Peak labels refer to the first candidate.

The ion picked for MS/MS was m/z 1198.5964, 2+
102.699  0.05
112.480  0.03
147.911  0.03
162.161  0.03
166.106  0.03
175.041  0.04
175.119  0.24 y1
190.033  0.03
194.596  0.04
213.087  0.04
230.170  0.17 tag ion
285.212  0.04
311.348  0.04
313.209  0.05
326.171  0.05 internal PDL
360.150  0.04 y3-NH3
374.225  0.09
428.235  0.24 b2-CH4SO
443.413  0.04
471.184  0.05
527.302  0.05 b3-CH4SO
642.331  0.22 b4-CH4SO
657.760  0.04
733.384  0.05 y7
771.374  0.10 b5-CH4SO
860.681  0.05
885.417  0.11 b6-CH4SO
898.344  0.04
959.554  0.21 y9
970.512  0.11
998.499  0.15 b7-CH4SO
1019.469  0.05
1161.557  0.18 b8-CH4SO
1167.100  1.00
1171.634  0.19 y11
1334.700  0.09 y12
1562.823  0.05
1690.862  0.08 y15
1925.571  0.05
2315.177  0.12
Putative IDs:
* (+229.16)-M(+15.99)DVDENLYPDLLVGSLSDR [90%]
Modified residues: a TMT 6/10/11-plex tag on the N-terminus and oxidation on M1
Molecular formula: C100[13C]4H167N24[15N]O37S
Calculated monoisotopic mass: 2395.1780 Da
Error: +0.1 ppm
Share of listed intensity explained: 50%
Backbone bonds with an ion: 6 of 18
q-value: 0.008
Observed mass: 2395.178 Da
Order not shown by the fragments: M1-D4, E5-L7, P9-D10, V13-D18

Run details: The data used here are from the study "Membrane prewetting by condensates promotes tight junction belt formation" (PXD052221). Sample from Canis lupus familiaris. Recorded for this sample: strain: MDCK-II. Proteins were subjected to digestion with trypsin. The instrument was Orbitrap Fusion Lumos.